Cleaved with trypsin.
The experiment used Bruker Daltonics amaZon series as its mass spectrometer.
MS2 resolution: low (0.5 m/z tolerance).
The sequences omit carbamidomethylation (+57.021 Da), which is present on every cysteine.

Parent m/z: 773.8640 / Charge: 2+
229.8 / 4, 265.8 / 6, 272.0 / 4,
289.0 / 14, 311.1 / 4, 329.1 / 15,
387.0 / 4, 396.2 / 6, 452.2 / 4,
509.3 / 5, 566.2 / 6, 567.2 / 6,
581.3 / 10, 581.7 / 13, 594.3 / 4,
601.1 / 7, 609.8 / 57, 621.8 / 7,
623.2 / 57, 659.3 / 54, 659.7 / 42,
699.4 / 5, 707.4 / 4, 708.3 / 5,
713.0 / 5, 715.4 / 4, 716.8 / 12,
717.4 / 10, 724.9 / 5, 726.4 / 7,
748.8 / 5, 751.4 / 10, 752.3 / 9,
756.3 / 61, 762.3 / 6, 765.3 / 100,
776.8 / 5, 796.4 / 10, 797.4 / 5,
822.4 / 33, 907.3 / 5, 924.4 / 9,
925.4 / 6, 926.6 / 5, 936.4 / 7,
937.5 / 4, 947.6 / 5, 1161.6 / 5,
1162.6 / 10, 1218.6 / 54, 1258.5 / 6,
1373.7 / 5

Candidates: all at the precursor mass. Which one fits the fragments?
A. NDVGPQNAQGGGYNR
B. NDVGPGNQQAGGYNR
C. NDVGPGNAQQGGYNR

Option A, NDVGPQNAQGGGYNR.

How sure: 99%
Assigned peaks: 289.0 (y2), 311.1 (b3-H2O), 329.1 (b3), 452.2 (y3), 509.3 (y4), 566.2 (y5), 581.7 (y11 2+), 594.3 (b6-NH3), 609.8 (y12 2+), 623.2 (y6), 659.3 (y13 2+), 707.4 (b7-H2O), 708.3 (b7-NH3), 716.8 (y14 2+), 751.4 (y7), 796.4 (b8), 797.4 (b8 iso1), 822.4 (y8), 907.3 (b9-NH3), 924.4 (b9), 925.4 (b9 iso1), 936.4 (y9), 937.5 (y9 iso1), 1161.6 (y11), 1218.6 (y12), 1258.5 (b13)